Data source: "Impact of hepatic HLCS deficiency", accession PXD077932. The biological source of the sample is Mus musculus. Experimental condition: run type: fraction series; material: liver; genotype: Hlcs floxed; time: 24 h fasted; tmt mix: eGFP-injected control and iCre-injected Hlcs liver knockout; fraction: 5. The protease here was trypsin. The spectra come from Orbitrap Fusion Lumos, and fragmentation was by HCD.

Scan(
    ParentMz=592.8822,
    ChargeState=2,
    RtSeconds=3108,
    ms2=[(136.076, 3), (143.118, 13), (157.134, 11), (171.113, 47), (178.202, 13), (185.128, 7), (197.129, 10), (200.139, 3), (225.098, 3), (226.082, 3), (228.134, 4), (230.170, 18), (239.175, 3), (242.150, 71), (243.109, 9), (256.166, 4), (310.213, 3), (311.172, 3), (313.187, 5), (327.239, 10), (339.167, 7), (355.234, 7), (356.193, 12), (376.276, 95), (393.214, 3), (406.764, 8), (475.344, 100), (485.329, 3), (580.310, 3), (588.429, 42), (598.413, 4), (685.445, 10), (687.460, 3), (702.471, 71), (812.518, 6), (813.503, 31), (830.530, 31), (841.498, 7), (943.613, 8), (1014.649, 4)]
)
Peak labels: {"y1 +K(tmt)": 376.276, "y2 +V": 475.344, "y3 +L": 588.429, "y4 +N": 702.471, "y5 +Q": 830.530, "y6 +L": 943.613, "y7 +A": 1014.649, "b2 +VA": 171.113, "b3 +A": 242.150, "b4 +L": 355.234, "y4-NH3": 685.445, "y5-NH3": 813.503, "b6-NH3": 580.310, "a2": 143.118, "a4": 327.239, "int. AL-CO": 157.134, "int. AL": 185.128, "int. NL-CO": 200.139, "int. NL": 228.134, "int. QN": 243.109, "int. AAL": 256.166, "int. ALQ": 313.187, "int. LQN": 356.193, "tag ion": 230.170}
Top candidate: VAALQNLVK(tmt) (very high)
Modified residues: a TMT 6/10/11-plex tag on K9
Chemical formula: C51[13C]4H98N13[15N]O14
Theoretical neutral mass: 1183.7491 Da
Error: +0.6 ppm
Bonds covered: 7 of 8
From protein: Importin subunit beta-1 (Kpnb1, P70168)
Residues: 235-243
Protein's organism: Mus musculus
Observed mass: 1183.750 Da
Residues the ladder does not order: V1-A2